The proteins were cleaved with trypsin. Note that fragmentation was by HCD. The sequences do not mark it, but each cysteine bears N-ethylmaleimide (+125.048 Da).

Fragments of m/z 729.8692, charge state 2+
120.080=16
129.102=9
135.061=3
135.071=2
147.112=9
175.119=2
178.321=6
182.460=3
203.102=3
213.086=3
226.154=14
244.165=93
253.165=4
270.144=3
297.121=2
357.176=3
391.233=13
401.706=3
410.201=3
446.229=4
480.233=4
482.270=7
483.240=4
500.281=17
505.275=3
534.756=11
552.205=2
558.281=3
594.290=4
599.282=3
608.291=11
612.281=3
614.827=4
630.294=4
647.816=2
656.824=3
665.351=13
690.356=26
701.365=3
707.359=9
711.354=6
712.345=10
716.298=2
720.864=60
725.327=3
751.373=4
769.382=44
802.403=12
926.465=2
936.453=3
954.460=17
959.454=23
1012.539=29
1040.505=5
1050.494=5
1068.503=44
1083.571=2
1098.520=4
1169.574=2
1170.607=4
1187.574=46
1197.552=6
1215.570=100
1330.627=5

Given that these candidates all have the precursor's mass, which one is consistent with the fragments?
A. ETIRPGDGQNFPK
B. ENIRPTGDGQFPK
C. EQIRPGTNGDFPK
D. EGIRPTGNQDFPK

A fits best. b and y ions matched in the spectrum: 18 for A, 10 for B, 9 for C and 9 for D.

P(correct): 99%
Ion assignments:
147.112,y1 +K
244.165,y2 +P
391.233,y3 +F
505.275,y4 +N
690.356,y6 +GQ
959.454,y9 +PGD
480.233,y9(2+)
558.281,y10(2+) +R
614.827,y11(2+) +I
665.351,y12(2+) +T
500.281,b4
769.382,b7 +PGD
954.460,b9 +GQ
1068.503,b10 +N
534.756,b10(2+)
1215.570,b11 +F
608.291,b11(2+)
656.824,b12(2+) +P
129.102,y1-18
226.154,y2-18
1098.520,y10-17
213.086,b2-18
482.270,b4-18
751.373,b7-18
936.453,b9-18
1050.494,b10-18
1197.552,b11-18
599.282,b11-18(2+)
647.816,b12-18(2+)
203.102,a2
926.465,a9
1040.505,a10
1187.574,a11
720.864,precursor-18(2+)
120.080,immonium F